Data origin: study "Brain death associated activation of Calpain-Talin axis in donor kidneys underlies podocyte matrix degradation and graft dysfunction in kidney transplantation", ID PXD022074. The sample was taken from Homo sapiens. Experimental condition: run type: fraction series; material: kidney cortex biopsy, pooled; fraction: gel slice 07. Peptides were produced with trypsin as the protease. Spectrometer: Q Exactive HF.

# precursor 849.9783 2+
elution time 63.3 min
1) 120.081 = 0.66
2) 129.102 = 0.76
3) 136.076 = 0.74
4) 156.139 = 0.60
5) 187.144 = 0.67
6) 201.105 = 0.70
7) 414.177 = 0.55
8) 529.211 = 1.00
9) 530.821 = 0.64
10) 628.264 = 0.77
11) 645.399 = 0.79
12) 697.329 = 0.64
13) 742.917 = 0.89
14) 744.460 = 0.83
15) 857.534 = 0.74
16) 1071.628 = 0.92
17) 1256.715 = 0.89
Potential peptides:
- ITPMNADVIVLGLQSK: very likely
Modifications: none | Calculated monoisotopic mass: 1697.9386 Da | Error: +2.0 ppm | Intensity explained: 55% | Cleavages seen: 6 of 15 | Protein match: Actin filament-associated protein 1-like 2 (AFAP1L2, Q8N4X5) | Species: Homo sapiens
Fragment assignments: y1-H2O = 129.102, a2 = 187.144, int(PMNA) = 414.177, y6 = 645.399, y14^2+ = 742.917, y7 = 744.460, y8 = 857.534, y10 = 1071.628, y12 = 1256.715